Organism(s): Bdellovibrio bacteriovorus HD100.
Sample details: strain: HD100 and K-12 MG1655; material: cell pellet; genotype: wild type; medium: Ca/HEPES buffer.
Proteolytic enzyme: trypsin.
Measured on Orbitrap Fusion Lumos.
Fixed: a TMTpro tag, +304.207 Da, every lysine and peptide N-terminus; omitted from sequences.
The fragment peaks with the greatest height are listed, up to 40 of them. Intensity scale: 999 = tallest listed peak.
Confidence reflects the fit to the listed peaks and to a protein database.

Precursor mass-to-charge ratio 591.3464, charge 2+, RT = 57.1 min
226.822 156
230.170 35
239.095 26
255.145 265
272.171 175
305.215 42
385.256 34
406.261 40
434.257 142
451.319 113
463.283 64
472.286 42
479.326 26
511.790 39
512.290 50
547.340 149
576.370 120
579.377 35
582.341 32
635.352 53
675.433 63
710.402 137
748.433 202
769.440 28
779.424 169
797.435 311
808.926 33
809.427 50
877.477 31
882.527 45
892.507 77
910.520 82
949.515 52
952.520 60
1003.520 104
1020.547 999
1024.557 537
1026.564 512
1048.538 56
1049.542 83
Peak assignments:
* 272.171 = y2 +PR
* 385.256 = y3 +I
* 472.286 = y4 +S
* 635.352 = y5 +Y
* 748.433 = y6 +I
* 434.257 = b1 +E
* 547.340 = b2 +I
* 710.402 = b3 +Y
* 797.435 = b4 +S
* 910.520 = b5 +I
* 255.145 = y2-NH3
* 779.424 = b4-H2O
* 892.507 = b5-H2O
* 406.261 = a1
* 769.440 = a4
* 882.527 = a5
* 582.341 = precursor-H2O(2+)
* 305.215 = whole tag
Rank 1: EIYSIPR
Confidence: secure
Modifications: only the fixed ones
Elemental formula: C48[13C]7H89N11[15N]2O15
Matched intensity: 38%
Bonds covered: 5 of 6
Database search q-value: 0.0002
Taxon: Bdellovibrio bacteriovorus
Residues whose order the peaks leave open: P6-R7